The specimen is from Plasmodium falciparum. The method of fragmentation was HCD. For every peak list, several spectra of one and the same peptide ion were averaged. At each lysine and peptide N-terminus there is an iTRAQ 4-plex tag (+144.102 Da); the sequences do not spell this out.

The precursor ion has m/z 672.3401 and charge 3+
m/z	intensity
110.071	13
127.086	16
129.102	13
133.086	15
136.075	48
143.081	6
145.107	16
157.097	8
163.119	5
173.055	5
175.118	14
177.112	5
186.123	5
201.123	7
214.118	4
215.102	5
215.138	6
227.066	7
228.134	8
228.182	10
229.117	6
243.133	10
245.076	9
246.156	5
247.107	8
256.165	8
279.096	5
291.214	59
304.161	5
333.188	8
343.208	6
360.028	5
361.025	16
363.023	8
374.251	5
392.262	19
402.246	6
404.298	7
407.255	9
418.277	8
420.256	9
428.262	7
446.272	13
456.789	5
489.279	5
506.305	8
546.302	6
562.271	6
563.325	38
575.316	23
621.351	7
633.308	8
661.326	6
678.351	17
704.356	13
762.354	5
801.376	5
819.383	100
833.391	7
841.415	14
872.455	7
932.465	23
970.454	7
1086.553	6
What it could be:
  TSIEEDLLEYDGNTK, probability 0.99
PTMs: only the fixed ones
Molecular formula: C81[13C]6H139N19[15N]2O33
Explained intensity: 66%
Backbone bonds with an ion: 14 of 14
Order not fixed by the main ion series: none
Fragment ions: y1 291.214 | y2 392.262 | y3 506.305 | y4 563.325 | y5 678.351 | y6 841.415 | y7 970.454 | b1 246.156 | b2 333.188 | b3 446.272 | b4 575.316 | b5 704.356 | b6 819.383 | b7 932.465 | y2-H2O 374.251 | y3-NH3 489.279 | y4-NH3 546.302 | y5-NH3 661.326 | b3-H2O 428.262 | b6-H2O 801.376 | a3 418.277 | int. DG 173.055 | int. SI 201.123 | int. IE-CO 215.138 | int. ED-H2O 227.066 | int. DL 229.117 | int. IE 243.133 | int. ED 245.076 | int. YD 279.096 | imm Y 136.075 | tag ion 145.107